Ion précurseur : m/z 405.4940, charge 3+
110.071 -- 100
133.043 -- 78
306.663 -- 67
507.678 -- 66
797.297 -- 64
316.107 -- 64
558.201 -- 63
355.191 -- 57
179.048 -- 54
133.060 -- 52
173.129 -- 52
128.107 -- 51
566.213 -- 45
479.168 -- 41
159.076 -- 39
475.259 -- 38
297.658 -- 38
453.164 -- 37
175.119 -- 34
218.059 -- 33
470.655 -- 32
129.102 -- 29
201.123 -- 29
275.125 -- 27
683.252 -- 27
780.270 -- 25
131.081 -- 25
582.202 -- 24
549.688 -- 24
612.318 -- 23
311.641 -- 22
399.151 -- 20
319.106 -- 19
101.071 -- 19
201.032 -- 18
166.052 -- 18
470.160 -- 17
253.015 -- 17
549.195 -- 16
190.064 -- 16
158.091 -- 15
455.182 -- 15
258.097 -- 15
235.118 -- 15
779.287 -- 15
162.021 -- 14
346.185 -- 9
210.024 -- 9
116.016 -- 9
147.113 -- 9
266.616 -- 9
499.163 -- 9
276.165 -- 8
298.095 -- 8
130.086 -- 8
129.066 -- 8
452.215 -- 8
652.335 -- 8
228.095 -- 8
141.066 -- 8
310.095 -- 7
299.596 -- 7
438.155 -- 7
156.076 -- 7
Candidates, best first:
1. VTGC(cam)NTEHHC(cam), probability 99%
Modifications: carbamidomethylation on C4 and carbamidomethylation on C10; Backbone bonds with an ion: 9 of 9; Precursor neutral mass: 1213.460 Da; Stretches of unproven order: none
Assignments:
110.071 -- 100 [imm(H)]
133.043 -- 78 [imm(C(cam))]
306.663 -- 67 [?]
507.678 -- 66 [y8(2+)]
797.297 -- 64 [y6]
316.107 -- 64 [y2]
558.201 -- 63 [y9(2+)]
355.191 -- 57 [?]
179.048 -- 54 [y1]
133.060 -- 52 [?]
173.129 -- 52 [a2]
128.107 -- 51 [?]
566.213 -- 45 [?]
479.168 -- 41 [y7(2+)]
159.076 -- 39 [internal TG]
475.259 -- 38 [?]
297.658 -- 38 [?]
453.164 -- 37 [y3]
175.119 -- 34 [?]
218.059 -- 33 [internal GC(cam)]
470.655 -- 32 [y7-NH3(2+)]
129.102 -- 29 [?]
201.123 -- 29 [b2]
275.125 -- 27 [internal HH]
683.252 -- 27 [y5]
780.270 -- 25 [y6-NH3]
131.081 -- 25 [internal TG-CO]
582.202 -- 24 [y4]
549.688 -- 24 [y9-NH3(2+)]
612.318 -- 23 [?]
311.641 -- 22 [?]
399.151 -- 20 [y6(2+)]
319.106 -- 19 [internal TGC(cam)]
101.071 -- 19 [?]
201.032 -- 18 [?]
166.052 -- 18 [?]
470.160 -- 17 [y7-H2O(2+)]
253.015 -- 17 [?]
549.195 -- 16 [y9-H2O(2+)]
190.064 -- 16 [internal GC(cam)-CO]
158.091 -- 15 [?]
455.182 -- 15 [?]
258.097 -- 15 [?]
235.118 -- 15 [?]
779.287 -- 15 [y6-H2O]
162.021 -- 14 [?]
346.185 -- 9 [?]
210.024 -- 9 [?]
116.016 -- 9 [?]
147.113 -- 9 [?]
266.616 -- 9 [?]
499.163 -- 9 [y8-NH3(2+)]
276.165 -- 8 [?]
298.095 -- 8 [y2-H2O]
130.086 -- 8 [?]
129.066 -- 8 [?]
452.215 -- 8 [?]
652.335 -- 8 [?]
228.095 -- 8 [?]
141.066 -- 8 [internal TG-H2O]
310.095 -- 7 [?]
299.596 -- 7 [?]
438.155 -- 7 [?]
156.076 -- 7 [?]

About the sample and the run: The sample comes from Homo sapiens. Experimental condition: material: colorectal tissue, microdissected cells (FFPE); clinical group: normal mucosa. How were the ions fragmented? By HCD.